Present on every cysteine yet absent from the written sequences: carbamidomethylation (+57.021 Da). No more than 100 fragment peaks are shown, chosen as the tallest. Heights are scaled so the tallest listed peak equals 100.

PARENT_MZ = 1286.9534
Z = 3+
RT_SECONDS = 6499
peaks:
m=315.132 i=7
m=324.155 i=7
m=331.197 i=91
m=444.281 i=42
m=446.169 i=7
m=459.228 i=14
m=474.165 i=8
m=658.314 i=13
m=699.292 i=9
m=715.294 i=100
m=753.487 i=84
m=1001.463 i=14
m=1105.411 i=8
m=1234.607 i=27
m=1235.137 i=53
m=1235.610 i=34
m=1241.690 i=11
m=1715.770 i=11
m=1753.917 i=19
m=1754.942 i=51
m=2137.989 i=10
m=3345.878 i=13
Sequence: MIVDQADLDFGDAPPEFEDPIMGDLMKDPVILPSK, 0.60
Measured neutral mass: 3857.838 Da
Matched peaks:
internal-DQA	315.132
internal-PPE	324.155
y3	331.197
y4	444.281
b4	459.228
b6	658.314
internal-PPEFED	715.294
y7	753.487
b9	1001.463

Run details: The sample comes from Sordaria macrospora. Conditions of this sample: strain: R19027 (wild type); genotype: wild type; genome: PRJNA391581; material: mycelium; time: 7 days; medium: BMM liquid medium; method: trypsin digestion, pH 8. The protease here was trypsin.